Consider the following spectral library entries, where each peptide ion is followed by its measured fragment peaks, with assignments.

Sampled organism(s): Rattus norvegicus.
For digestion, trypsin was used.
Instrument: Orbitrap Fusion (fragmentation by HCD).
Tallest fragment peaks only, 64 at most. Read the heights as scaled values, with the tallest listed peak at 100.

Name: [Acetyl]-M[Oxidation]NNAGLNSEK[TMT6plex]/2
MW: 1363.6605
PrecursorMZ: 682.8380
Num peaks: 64
143.081 7
157.097 6
162.058 10 a1
167.045 10
175.119 10
181.598 9
184.071 26 internal NS-H2O
186.087 8 internal NA
188.159 7
190.053 81 b1
195.040 9
201.098 16 internal NN-CO
202.082 6 internal NS
212.066 17
229.093 28 internal NN
230.170 100 tag ion
230.176 7
240.098 10 b2-CH4SO
248.181 12
253.093 6
266.077 6
283.103 17
295.103 6
300.130 16 internal NNA
304.096 10 b2
312.130 12
337.114 11
340.125 10
354.141 11 b3-CH4SO
357.152 8 internal NNAG
359.213 8
373.118 10
376.276 96 y1
390.144 6 a3
401.112 20 b3-NH3
408.151 12
418.139 18 b3
425.178 21 b4-CH4SO
465.172 7
472.149 21 b4-NH3
487.271 9
487.308 9 y2-H2O
489.176 32 b4
490.318 6
503.267 9
505.318 35 y2
529.170 8 b5-NH3
532.366 20
546.309 6
574.303 11
592.350 47 y3
643.324 6
660.351 12
670.335 6
688.345 37
688.385 6 y4-H2O
689.366 23 y4-NH3
706.393 66 y4
819.477 12 y5
844.434 7
859.471 10 y6-NH3
872.430 6
876.497 51 y6
947.535 21 y7
ID confidence: 99%

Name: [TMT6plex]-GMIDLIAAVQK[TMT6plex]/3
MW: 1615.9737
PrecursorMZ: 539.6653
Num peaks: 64
120.081 2
136.075 2
143.118 3
173.149 1
181.598 5
229.119 2 internal ID
230.170 22 tag ion
230.177 1
243.666 5
244.158 4 y2-NH3^2
248.181 8
252.672 2 y2^2
266.125 2
287.191 1 b1
313.244 2
315.259 3
329.239 2
343.254 4
359.249 1 y1-NH3
365.239 1
376.276 33 y1
380.218 4
390.237 2 a2
406.307 1
413.757 2
418.233 8 b2
426.291 1
436.760 3
458.287 6
472.283 2
486.325 4 y7^2
487.308 13 y2-NH3
490.320 1
503.329 3
504.335 45 y2
512.302 2
531.317 6 b3
546.291 2
547.294 3
574.359 2
603.403 19 y3
642.355 1
645.341 4
645.825 2
646.344 100 b4
657.414 1 y4-NH3
660.378 1
674.440 14 y4
698.371 2
699.375 3
705.416 1
731.433 6 a5
745.478 13 y5
758.428 3
759.428 87 b5
784.466 2
814.512 2
831.456 1
844.517 2 a6
872.511 11 b6
921.504 2
923.514 1
943.549 10 b7
1014.584 3 b8
ID confidence: 99%

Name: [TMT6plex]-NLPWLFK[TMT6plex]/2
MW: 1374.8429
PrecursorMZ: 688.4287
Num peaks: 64
120.081 5 Imm-F
125.071 2
136.075 2
159.091 5 Imm-W
173.149 5
175.119 2
176.159 4
181.598 3
183.149 1
186.153 4
188.159 4
230.170 62 tag ion
230.176 3
247.197 2
248.180 10
256.144 7 internal PW-CO
273.212 2
284.139 19 internal PW
299.191 1
316.218 20 a1
343.211 1
343.255 2
344.213 100 b1
365.218 2
365.240 2
369.226 2
376.276 30 y1
397.223 12 internal LPW
412.276 2
429.302 40 a2
457.297 46 b2
478.302 2
506.779 2
510.308 1 internal LPWL
510.360 2
516.297 2
523.344 38 y2
544.292 2 internal PWLF
554.350 5 b3
601.340 5
636.428 29 y3
679.916 6 prec-NH3^2
695.409 2
712.434 10 a4
714.424 3
723.403 2 b4-NH3
740.429 16 b4
761.434 3
764.444 2
765.442 3
785.460 2
822.507 12 y4
825.518 5 a5
836.487 1 b5-NH3
853.514 9 b5
919.560 57 y5
972.586 2 a6
1000.581 3 b6
1032.644 7 y6
1042.628 2
1146.686 3
1217.725 7
1220.732 6
1221.730 7
ID confidence: 99%